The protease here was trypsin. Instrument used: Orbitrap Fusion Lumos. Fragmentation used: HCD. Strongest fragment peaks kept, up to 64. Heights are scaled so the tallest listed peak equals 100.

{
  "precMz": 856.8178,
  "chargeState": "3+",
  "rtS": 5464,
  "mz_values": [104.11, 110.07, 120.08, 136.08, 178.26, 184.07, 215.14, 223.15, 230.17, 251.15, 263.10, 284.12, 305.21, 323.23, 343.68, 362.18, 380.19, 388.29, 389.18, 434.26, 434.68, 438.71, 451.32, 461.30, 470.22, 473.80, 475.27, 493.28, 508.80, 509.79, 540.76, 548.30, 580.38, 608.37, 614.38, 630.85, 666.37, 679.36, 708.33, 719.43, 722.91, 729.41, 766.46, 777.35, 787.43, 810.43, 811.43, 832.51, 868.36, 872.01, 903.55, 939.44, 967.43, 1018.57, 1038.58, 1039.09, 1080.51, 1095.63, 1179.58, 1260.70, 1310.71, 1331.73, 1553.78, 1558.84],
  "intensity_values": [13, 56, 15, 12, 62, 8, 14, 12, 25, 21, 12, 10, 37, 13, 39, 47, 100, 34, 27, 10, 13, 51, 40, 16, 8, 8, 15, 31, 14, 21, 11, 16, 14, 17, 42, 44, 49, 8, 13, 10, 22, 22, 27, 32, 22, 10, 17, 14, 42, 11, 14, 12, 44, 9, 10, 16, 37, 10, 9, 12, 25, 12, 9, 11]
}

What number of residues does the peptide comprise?
Residue count: 15.

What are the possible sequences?
EIHLWFK(tmtpro)PEELIDYK(tmtpro) (0.99)

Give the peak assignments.
110.07: H immonium, 120.08: F immonium, 136.08: Y immonium, 215.14: a2, 305.21: intact tag, 362.18: b3-H2O, 380.19: b3, 451.32: y1, 475.27: b4-H2O, 493.28: b4, 614.38: y2, 679.36: b5, 729.41: y3, 766.46: WFK(tmtpro) internal, 872.01: y9 2+, 1038.58: y11 2+, 1039.09: y11 2+ isotope, 1310.71: y8

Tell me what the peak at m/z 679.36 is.
The ion b5 accounts for m/z 679.36: the first 5 residues (EIHLW), charge 1+.

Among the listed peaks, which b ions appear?
b3, b4 and b5.

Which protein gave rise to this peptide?
Nucleoside diphosphate kinase B (Nme2, Q01768), residues 129 to 143 (other genes whose proteins hold it: 1).